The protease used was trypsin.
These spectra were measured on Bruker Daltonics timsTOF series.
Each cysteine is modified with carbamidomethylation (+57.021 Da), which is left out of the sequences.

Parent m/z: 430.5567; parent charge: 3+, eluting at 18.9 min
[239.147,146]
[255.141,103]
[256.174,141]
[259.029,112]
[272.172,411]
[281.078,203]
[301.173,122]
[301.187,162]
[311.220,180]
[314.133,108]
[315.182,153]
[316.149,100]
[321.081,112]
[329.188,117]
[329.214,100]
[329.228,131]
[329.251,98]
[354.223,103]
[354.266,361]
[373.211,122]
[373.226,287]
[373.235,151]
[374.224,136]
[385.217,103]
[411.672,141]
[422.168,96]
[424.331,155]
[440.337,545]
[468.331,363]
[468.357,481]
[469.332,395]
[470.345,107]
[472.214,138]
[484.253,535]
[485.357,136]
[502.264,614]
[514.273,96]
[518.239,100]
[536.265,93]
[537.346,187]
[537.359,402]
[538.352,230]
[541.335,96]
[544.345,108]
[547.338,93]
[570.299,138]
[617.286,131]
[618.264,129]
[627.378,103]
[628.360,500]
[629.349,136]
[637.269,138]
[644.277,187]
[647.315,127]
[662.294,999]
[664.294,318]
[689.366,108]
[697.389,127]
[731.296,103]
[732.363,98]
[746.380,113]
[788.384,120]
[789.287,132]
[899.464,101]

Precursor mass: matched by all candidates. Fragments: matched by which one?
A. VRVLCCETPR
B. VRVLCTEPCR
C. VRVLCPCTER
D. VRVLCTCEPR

Result: A, VRVLCCETPR. Match counts for b and y ions: 9 for A, 5 for B, 5 for C and 6 for D.

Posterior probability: 99%
Peak identities: 239.147 [b2-NH3] | 255.141 [y2-NH3] | 256.174 [b2] | 272.172 [y2] | 373.226 [y3] | 411.672 [y6 2+] | 440.337 [a4] | 468.331 [b4] | 484.253 [y4-H2O] | 502.264 [y4] | 628.360 [b5] | 644.277 [y5-H2O] | 662.294 [y5] | 788.384 [b6]